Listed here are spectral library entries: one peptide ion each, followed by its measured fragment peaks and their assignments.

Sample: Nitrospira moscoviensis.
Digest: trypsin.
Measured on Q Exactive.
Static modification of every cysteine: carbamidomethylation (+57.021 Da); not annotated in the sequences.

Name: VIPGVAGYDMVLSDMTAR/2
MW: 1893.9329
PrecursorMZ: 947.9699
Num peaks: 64
136.076 104 Y immonium
155.081 999 internal-PG
157.097 41 internal-GV
159.091 67
159.112 51
167.080 36
169.096 44
171.112 37 internal-VA
172.107 118
175.118 208 y1
183.148 57
185.164 278 a2
187.107 52
187.143 42
201.122 40 internal-LS
212.102 36
213.158 59 b2
226.117 74
226.153 277
228.133 47 internal-GVA
238.116 46
246.155 39 y2
254.149 845 internal-PGV
283.138 121
297.191 172
325.186 367 internal-PGVA
325.222 36
329.145 38
347.202 41 y3
349.149 37
353.217 56
354.211 114
367.159 58
382.208 89 internal-PGVAG
407.156 36 internal-AGYD
438.268 114
452.250 44
478.242 427 y4
480.241 38
517.274 164
545.268 69 internal-PGVAGY
574.318 144
593.269 89 y5
614.296 41
660.295 200
680.300 287 y6
703.362 40
791.331 44
793.383 348 y7
841.895 195 y16++
890.415 60
892.448 237 y8
1023.489 379 y9
1121.529 38
1138.516 343 y10
1146.602 34
1301.584 162 y11
1358.599 569 y12
1429.639 501 y13
1528.691 72
1540.798 53
1585.731 91 y15
1682.789 125 y16
1683.777 162
Certainty: secure

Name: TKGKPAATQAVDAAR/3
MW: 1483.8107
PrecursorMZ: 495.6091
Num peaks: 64
108.055 49
110.071 902
112.087 79 R-NH3 immonium
117.585 39
119.081 38
126.066 124
129.102 999
130.086 55
136.050 534
136.076 66
136.087 78
141.102 87
147.112 136
169.097 131
175.118 192 y1
179.092 517
186.123 88
197.102 200
204.135 37
207.087 529
212.138 70 b2-H2O
218.149 72
225.098 202
230.112 71
230.149 103 b2
233.128 69
240.133 133 internal-PAA
261.122 116
301.017 40
301.186 58
313.701 37
317.192 309 y3
319.198 67
320.197 36
323.168 52
341.182 49 internal-PAAT
358.138 101
360.190 66
383.604 55
386.736 53
406.228 268
415.263 39 b4
425.250 48
432.217 244 y4
457.206 48
463.768 36
505.292 107
526.297 36
527.269 40 y11-NH3++
530.253 51
531.284 268 y5
535.778 90 y11++
601.286 36
602.323 394 y6
654.381 46 b7
713.346 133 y7-NH3
714.360 38
730.376 92 y7
765.411 418
831.417 46 y8
832.440 50
836.443 83
862.417 132
1070.534 71 y11
Certainty: secure

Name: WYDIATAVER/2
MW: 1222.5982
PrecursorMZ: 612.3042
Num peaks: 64
86.097 706 L/I immonium
88.040 54 D immonium
91.058 227
101.071 106
102.055 337 E immonium
110.071 60
112.087 63 R-NH3 immonium
120.080 220
129.065 58
129.102 305
130.065 150
130.086 58
136.075 169 Y immonium
147.112 83
149.044 67
155.082 58
159.077 68
159.091 352 W immonium
167.055 189
170.059 197
175.118 337 y1
183.112 103
183.148 134
187.071 107
201.122 90
211.143 110
221.128 58
233.128 56
239.094 343
241.092 170
248.160 62
260.106 63
285.007 213
286.007 87
287.007 134
299.061 267
300.060 131
301.060 217
305.127 192
311.171 57
322.153 195 a2
322.187 57
333.122 79
355.068 612
357.066 999
373.079 70
375.077 87
414.143 66
417.036 93
419.993 60
420.988 185
448.148 88
452.247 75
465.177 58 b3
565.332 79
575.309 116 y5
646.345 201 y6
647.340 59
759.425 129 y7
775.461 96
871.422 62
874.460 327 y8
875.453 94
1037.510 93 y9
Certainty: secure

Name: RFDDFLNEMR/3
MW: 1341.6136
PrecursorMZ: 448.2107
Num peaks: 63
96.947 11
102.055 30 E immonium
103.054 10
104.053 44 M immonium
112.087 42 R-NH3 immonium
115.086 20
116.070 25
120.080 609 F immonium
128.094 30
156.089 13
157.108 24 y1-H2O
158.092 80 y1-NH3
174.069 37
175.118 197 y1
199.070 12
216.096 26 internal-NE-CO
221.079 45
223.063 20
225.043 11
225.092 24
226.082 20 internal-NE-H2O
228.088 11
233.164 15
237.094 16
244.091 62 internal-NE
258.099 24
259.155 16
276.181 11 a2
287.150 14 b2-NH3
289.132 64 y2-NH3
304.174 38 b2
306.158 300 y2
308.159 11
321.202 21
359.028 15
360.028 24
361.025 44
375.132 14 internal-NEM
395.192 12
402.172 28 b3-NH3
417.189 25 y3-H2O
419.201 136 b3
435.200 89 y3
436.220 23
445.222 11
462.245 59
515.192 20
516.214 22 b4-H2O
517.201 67 b4-NH3
531.233 14 y4-H2O
532.216 141 y4-NH3
534.228 999 b4
549.242 432 y4
560.210 62
580.244 13
645.295 35 y5-NH3
653.301 53 a5
662.325 105 y5
663.313 22
664.270 12 b5-NH3
681.296 350 b5
766.384 40 a6
794.375 24 b6
Certainty: secure

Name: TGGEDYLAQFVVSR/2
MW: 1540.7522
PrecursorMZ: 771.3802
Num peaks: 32
110.107 147
112.556 147
126.398 156
145.323 142
159.075 267 b2
167.056 177
171.075 208
175.118 218 y1
187.070 245 internal-GE
216.097 304 b3
221.952 201
225.041 165
231.685 140
239.093 300
239.863 149
301.029 219
361.220 155 y3
442.152 170 b5-H2O
460.163 192 b5
460.282 182 y4
535.238 179
543.046 179
607.350 498 y5
639.674 194
735.402 409 y6
777.340 176
806.450 999 y7
871.003 163
919.520 625 y8
920.538 183
1082.586 282 y9
1197.597 278 y10
Certainty: secure

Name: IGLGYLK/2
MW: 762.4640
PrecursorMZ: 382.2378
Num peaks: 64
56.050 43
69.070 62
70.066 145
71.997 32
72.002 75
72.081 89
74.060 104
84.045 147
84.081 65 K-NH3 immonium
86.097 999 L/I immonium
87.055 16
87.079 22
90.055 18
96.938 19
100.087 16
101.060 16
101.071 61
102.055 21
107.049 42
110.071 77
112.087 26
120.080 131
129.102 75 y1-H2O
130.086 32 y1-NH3
136.075 200 Y immonium
143.117 28 a2
147.112 73 y1
153.585 14
158.092 17
171.112 57 b2
175.119 70
178.983 16
193.096 28
201.122 17
217.018 16
218.018 38
219.013 70
228.133 35 internal-GLG
235.142 23
237.122 134
251.046 14
252.967 15
254.962 26
260.196 59 y2
265.117 97
272.169 17
272.973 66
289.154 16
294.148 33
301.161 18
324.047 21
325.039 77
334.175 27 internal-LGY
345.172 51
363.201 56
364.184 31
391.195 39 internal-GLGY
423.260 16 y3
435.233 61
476.281 18
480.278 46 y4
593.359 18 y5
650.387 72 y6
651.379 16
Certainty: secure